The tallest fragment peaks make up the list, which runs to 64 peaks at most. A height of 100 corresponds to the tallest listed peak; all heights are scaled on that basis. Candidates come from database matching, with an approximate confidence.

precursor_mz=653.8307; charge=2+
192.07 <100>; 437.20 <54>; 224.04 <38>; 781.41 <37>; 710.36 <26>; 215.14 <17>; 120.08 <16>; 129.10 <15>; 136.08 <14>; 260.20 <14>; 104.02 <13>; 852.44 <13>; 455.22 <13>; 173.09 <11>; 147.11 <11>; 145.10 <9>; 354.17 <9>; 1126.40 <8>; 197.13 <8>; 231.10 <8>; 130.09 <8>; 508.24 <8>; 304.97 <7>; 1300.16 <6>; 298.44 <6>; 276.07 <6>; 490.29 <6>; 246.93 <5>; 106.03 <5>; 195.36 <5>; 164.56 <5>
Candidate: (-17.03)-QEITAAGYTELK
Est. probability: 0.99
Alternative assignments: -
Chemical formula: C58H91N13O21; Calculated monoisotopic mass: 1305.6452 Da; Precursor mass error: +1.2 ppm; Backbone bonds with an ion: 7 of 11; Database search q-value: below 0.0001; Protein: Bacilliredoxin BrxB (brxB, P54534); Residues: 18-29; Observed mass: 1305.647 Da
Fragment ions:
| m/z | ion |
|---|---|
| 147.11 | y1 |
| 260.20 | y2 |
| 490.29 | y4 |
| 710.36 | y6 |
| 781.41 | y7 |
| 852.44 | y8 |
| 354.17 | b3 |
| 455.22 | b4 |
| 129.10 | y1-H2O |
| 130.09 | y1-NH3 |
| 437.20 | b4-H2O |
| 508.24 | b5-H2O |
| 145.10 | TA-CO internal |
| 173.09 | TA internal |
| 197.13 | IT-H2O internal |
| 215.14 | IT internal |
| 231.10 | TE internal |
| 136.08 | Y immonium |

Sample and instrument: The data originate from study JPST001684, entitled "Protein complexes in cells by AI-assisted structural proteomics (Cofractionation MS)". Taxon: Bacillus subtilis subsp. subtilis str. 168. The sample: strain: 168. Digestion of the proteins employed trypsin. Data acquired on Q Exactive.